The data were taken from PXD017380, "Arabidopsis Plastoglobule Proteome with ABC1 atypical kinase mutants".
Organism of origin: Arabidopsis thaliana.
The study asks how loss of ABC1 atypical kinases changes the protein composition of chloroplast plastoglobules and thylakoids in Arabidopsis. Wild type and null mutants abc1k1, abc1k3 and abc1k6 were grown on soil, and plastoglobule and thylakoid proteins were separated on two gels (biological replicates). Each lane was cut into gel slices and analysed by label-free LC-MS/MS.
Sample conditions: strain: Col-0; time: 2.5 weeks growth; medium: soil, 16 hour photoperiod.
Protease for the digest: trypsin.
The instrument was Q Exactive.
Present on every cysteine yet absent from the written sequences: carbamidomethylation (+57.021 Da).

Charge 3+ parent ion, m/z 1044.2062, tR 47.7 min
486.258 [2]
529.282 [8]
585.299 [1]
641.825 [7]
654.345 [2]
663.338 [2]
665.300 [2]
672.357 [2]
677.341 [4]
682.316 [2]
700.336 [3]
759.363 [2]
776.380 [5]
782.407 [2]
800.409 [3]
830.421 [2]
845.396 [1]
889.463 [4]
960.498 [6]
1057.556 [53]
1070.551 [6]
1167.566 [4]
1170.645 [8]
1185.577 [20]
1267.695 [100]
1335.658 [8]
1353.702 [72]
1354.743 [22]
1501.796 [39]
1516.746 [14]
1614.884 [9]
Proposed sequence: LGSEVSVQGNVDPAYLFSPLPALTEEIER
P(correct): 99%
Lower-ranked matches: none
PTMs: none
Precursor error: +3.1 ppm
Share of listed intensity explained: 77%
Bonds covered: 14 of 28
Measured neutral mass: 3129.597 Da
Residues the ladder does not order: L1-V5, S6-V7, G9-V11, P13-Y15, T24-R29
Fragment annotation:
| m/z | ion |
|---|---|
| 776.38 | y6 |
| 889.46 | y7 |
| 960.50 | y8 |
| 1057.56 | y9 |
| 529.28 | y9++ |
| 1170.65 | y10 |
| 1267.70 | y11 |
| 1354.74 | y12 |
| 1501.80 | y13 |
| 1614.88 | y14 |
| 486.26 | b5 |
| 672.36 | b7 |
| 800.41 | b8 |
| 1070.55 | b11 |
| 1185.58 | b12 |
| 1516.75 | b15 |
| 759.36 | y6-NH3 |
| 654.35 | b7-H2O |
| 782.41 | b8-H2O |
| 1167.57 | b12-H2O |
| 1335.66 | b14-H2O |